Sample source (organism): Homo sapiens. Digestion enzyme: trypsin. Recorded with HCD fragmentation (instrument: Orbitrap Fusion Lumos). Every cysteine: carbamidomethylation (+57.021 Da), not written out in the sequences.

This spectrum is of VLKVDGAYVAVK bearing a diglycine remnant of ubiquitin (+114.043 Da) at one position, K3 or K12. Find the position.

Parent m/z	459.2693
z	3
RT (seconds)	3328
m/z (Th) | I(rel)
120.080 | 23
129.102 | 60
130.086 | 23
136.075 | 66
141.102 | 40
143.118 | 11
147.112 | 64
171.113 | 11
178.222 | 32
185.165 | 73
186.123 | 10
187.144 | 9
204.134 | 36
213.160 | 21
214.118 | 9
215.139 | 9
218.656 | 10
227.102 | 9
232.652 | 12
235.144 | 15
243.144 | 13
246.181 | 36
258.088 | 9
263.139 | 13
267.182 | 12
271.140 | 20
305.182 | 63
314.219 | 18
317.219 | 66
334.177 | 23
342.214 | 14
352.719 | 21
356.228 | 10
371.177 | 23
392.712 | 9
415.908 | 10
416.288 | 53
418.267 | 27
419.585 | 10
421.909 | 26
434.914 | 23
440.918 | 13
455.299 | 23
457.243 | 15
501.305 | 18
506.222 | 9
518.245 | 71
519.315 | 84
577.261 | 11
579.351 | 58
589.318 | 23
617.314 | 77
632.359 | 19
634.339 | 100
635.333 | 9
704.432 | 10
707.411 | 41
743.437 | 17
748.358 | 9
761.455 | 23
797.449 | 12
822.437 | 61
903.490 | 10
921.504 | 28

Take y1 at 147.112, y3 at 317.219 and y8 at 822.437: this evidence fits K3 and not K12. It is on K3, making the peptide VLK[GG]VDGAYVAVK.

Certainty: secure
Ions assigned:
129.102,y1-H2O
130.086,y1-NH3
136.075,imm Y
147.112,y1
185.165,a2
213.160,b2
246.181,y2
317.219,y3
334.177,internal-AYV
416.288,y4
455.299,b3
457.243,internal-K[GG]VD
579.351,y5
707.411,y7
797.449,b7
822.437,y8
903.490,y9-H2O
921.504,y9